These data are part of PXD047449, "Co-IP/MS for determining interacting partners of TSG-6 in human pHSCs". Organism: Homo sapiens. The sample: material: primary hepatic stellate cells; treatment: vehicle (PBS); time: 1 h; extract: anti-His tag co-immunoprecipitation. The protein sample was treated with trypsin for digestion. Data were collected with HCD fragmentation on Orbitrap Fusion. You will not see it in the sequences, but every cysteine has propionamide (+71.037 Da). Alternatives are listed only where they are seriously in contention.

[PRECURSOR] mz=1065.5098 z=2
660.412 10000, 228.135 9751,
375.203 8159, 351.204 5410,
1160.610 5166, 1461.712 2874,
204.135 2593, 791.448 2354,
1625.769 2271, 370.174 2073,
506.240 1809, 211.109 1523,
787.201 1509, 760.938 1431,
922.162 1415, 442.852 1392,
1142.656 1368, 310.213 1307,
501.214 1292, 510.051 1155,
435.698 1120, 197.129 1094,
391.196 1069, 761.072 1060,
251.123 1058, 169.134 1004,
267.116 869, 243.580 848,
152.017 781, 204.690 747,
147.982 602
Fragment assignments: 169.134 int. PV-CO, 197.129 int. PV, 204.135 y(2), 211.109 b(2)-NH3, 228.135 b(2), 310.213 int. PVI, 351.204 y(3), 370.174 int. PSNA, 375.203 b(3), 501.214 int. PSNAM, 506.240 b(4), 660.412 y(6), 791.448 y(7), 1160.610 y(11), 1461.712 y(14)
Proposed peptide: VQFMYGEDPSNAMPVIFGK
Confidence in the match: 99%
Modifications: none
Molecular formula: C97H144N22O28S2
Theoretical neutral mass: 2128.9962 Da
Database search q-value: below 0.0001
Source protein: Dedicator of cytokinesis protein 7 (DOCK7, Q96N67)
Protein positions: 587-605
Measured neutral mass: 2129.005 Da
Order taken from the database: V1-Q2, G6-D8, P9-A12, P14-I16, G18-K19